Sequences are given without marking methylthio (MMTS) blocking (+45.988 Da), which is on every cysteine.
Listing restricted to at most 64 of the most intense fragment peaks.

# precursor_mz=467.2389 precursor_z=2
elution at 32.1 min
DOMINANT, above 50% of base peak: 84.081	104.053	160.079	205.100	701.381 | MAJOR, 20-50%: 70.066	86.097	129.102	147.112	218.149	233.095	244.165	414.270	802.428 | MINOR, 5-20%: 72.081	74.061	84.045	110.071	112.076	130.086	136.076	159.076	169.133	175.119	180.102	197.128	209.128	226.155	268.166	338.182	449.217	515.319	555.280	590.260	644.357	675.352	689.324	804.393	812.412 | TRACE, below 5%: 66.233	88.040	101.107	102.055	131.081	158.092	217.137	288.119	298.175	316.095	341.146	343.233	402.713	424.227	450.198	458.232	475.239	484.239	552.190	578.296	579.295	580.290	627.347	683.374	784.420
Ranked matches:
* MTGETPVAK (confidence 99%)
Modifications: none; Molecular formula: C39H68N10O14S; Calculated monoisotopic mass: 932.4637 Da; Precursor mass error: -0.5 ppm; Intensity explained: 67%; Backbone bonds with an ion: 7 of 8; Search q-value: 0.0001; Neutral mass: 932.463 Da
Marked peaks:
70.066,imm(P)
72.081,imm(V)
74.061,imm(T)
84.045,imm(E-18)
84.081,imm(K-17)
101.107,imm(K)
102.055,imm(E)
104.053,imm(M)
129.102,y1-18
130.086,y1-17
131.081,int. TG-28
147.112,y1
159.076,int. TG
169.133,int. PV-28
197.128,int. PV
205.100,a2
218.149,y2
233.095,b2
268.166,int. PVA
288.119,int. TGE
298.175,int. TPV
414.270,y4
458.232,precursor-18^2
515.319,y5
644.357,y6
683.374,y7-18
701.381,y7
784.420,y8-18
802.428,y8

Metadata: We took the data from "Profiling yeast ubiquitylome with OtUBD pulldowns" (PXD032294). The sample material stems from Saccharomyces cerevisiae. The study tests an affinity resin built from a high-affinity ubiquitin-binding domain (OtUBD) for enriching ubiquitylated proteins from budding yeast lysates. One experiment compares OtUBD resin with a control resin under native and denaturing lysis. A second compares OtUBD-enriched ubiquitylomes of wild-type yeast with E3 ligase deletion strains (bre1Δ, pib1Δ) by label-free quantitation. The sample: material: whole cell lysate, affinity pulldown eluate; medium: YPD; time: mid-exponential phase. Protein cleavage by trypsin. MS instrument: Q Exactive.